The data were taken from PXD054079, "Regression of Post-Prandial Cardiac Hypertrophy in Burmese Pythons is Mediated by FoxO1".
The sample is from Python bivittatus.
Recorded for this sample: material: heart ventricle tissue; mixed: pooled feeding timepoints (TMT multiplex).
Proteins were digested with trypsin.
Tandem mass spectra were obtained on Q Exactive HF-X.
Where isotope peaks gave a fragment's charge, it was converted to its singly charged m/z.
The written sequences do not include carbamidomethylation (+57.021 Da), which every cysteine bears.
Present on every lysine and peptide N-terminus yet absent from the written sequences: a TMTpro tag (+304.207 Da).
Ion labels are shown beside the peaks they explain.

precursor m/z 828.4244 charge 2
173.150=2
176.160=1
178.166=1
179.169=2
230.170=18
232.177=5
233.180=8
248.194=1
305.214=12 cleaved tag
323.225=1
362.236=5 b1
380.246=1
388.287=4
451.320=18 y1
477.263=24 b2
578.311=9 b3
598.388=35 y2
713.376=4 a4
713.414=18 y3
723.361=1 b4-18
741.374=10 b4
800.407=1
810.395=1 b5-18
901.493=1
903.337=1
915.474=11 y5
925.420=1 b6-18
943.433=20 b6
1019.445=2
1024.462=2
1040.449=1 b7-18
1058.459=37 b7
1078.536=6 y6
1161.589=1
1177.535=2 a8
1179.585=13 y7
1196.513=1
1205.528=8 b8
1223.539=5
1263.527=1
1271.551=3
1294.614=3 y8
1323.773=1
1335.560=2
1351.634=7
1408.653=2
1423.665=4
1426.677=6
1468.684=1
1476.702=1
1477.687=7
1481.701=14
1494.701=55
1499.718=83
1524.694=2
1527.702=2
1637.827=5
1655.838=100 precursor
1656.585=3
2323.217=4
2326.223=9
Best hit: GDTYSDDFK 0.99
PTMs: only the fixed ones
Explained intensity: 56%
Bonds covered: 7 of 8
Precursor neutral mass: 1654.834 Da
Order not shown by the fragments: S5-D6